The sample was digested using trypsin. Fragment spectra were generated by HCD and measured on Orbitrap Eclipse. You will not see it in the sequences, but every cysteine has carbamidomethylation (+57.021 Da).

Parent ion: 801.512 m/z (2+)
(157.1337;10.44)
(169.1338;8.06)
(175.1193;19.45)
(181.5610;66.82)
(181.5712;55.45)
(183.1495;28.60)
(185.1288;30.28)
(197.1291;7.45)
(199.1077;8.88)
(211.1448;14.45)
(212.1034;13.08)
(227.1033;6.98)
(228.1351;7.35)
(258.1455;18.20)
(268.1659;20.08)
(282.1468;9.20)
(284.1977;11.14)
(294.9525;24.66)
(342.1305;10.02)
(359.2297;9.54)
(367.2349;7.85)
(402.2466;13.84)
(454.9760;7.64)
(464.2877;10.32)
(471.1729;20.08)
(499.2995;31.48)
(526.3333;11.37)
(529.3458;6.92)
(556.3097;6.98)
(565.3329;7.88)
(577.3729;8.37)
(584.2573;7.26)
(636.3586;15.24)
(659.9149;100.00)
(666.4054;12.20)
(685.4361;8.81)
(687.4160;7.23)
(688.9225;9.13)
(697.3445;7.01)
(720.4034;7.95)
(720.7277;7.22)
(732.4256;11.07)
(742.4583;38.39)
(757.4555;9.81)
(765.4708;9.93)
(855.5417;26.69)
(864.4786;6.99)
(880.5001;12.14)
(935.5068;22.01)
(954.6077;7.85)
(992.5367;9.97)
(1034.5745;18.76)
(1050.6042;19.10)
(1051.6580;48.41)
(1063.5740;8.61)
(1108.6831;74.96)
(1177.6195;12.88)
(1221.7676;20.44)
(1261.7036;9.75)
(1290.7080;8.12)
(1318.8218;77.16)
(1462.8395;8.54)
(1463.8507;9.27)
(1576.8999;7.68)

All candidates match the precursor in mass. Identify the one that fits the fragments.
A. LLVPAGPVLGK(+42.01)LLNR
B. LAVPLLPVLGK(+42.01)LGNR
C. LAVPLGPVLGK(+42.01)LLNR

C. Series b and y, matched ions: 9 for A, 7 for B and 14 for C.

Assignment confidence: 99%
Peak annotations:
| m/z | ion |
|---|---|
| 157.1337 | a2+ |
| 169.1338 | int VP-CO |
| 175.1193 | y1+ |
| 183.1495 | int PL-CO |
| 185.1288 | b2+ |
| 197.1291 | int VP |
| 211.1448 | int PL |
| 228.1351 | int GK(+42.01) |
| 268.1659 | int AVP |
| 284.1977 | b3+ |
| 367.2349 | int VPLG |
| 402.2466 | y3+ |
| 464.2877 | int PLGPV |
| 526.3333 | y9++ |
| 577.3729 | int PLGPVL |
| 659.9149 | y12++ |
| 685.4361 | y5+ |
| 742.4583 | y6+ |
| 855.5417 | y7+ |
| 954.6077 | y8+ |
| 1051.6580 | y9+ |
| 1108.6831 | y10+ |
| 1221.7676 | y11+ |
| 1318.8218 | y12+ |